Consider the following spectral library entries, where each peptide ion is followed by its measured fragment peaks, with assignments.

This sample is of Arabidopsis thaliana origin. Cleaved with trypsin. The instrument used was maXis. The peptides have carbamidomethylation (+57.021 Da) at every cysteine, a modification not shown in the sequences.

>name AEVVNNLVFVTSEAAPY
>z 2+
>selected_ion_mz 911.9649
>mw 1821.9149
mz[1544.791]=12 <b15>
mz[1526.784]=6 <b15-H2O>
mz[1491.705]=9
mz[1473.755]=7 <b14>
mz[1445.703]=5
mz[1390.660]=9
mz[1373.690]=18
mz[1333.627]=5
mz[1286.658]=5
mz[1226.613]=4
mz[1186.656]=7
mz[1186.566]=44
mz[1185.561]=10
mz[1169.651]=12
mz[1149.563]=6
mz[1132.587]=5
mz[1120.558]=4
mz[1110.549]=5
mz[1100.594]=5
mz[1085.599]=18 <b10>
mz[1079.476]=7
mz[1073.501]=7
mz[1071.546]=8
mz[1068.568]=6 <b10-NH3>
mz[1005.524]=10
mz[991.518]=11
mz[986.529]=19 <b9>
mz[984.460]=8 <y9>
mz[975.513]=6
mz[969.504]=9 <b9-NH3>
mz[958.419]=14
mz[957.412]=7
mz[918.484]=12
mz[916.450]=9
mz[915.501]=12
mz[915.480]=5
mz[914.528]=5
mz[902.414]=7
mz[878.435]=16
mz[871.434]=5
mz[860.427]=5
mz[839.460]=25 <b8>
mz[822.433]=17 <b8-NH3>
mz[810.373]=6
mz[810.344]=7
mz[805.409]=5
mz[803.418]=5
mz[800.880]=5
mz[787.400]=6
mz[779.369]=6
mz[740.391]=24 <b7>
mz[738.330]=9 <y7>
mz[732.340]=5
mz[723.364]=12 <b7-NH3>
mz[714.353]=5
mz[710.834]=6
mz[706.339]=24
mz[695.359]=7
mz[692.863]=6
mz[690.328]=5
mz[688.329]=6
mz[687.382]=7
mz[678.348]=5
mz[651.326]=6
mz[641.319]=6
mz[639.385]=5
mz[637.332]=6
mz[637.281]=11 <y6>
mz[635.300]=5
mz[627.308]=5 <b6>
mz[619.273]=10 <y6-H2O>
mz[618.326]=4
mz[611.283]=5
mz[593.322]=6
mz[572.298]=5
mz[559.273]=10
mz[541.268]=11
mz[540.312]=7
mz[538.300]=5
mz[526.252]=4
mz[513.281]=8
mz[508.220]=6
mz[491.217]=4
mz[489.212]=6
mz[460.207]=17
mz[456.282]=5
mz[453.223]=4
mz[442.194]=8
mz[439.227]=10
mz[428.285]=5
mz[424.218]=7
mz[404.202]=6
mz[399.225]=5 <b4>
mz[371.158]=5
mz[350.170]=10 <y3>
mz[343.195]=6
mz[341.180]=9
mz[325.188]=5
mz[315.205]=11
mz[279.134]=100 <y2>
Conf.: 99%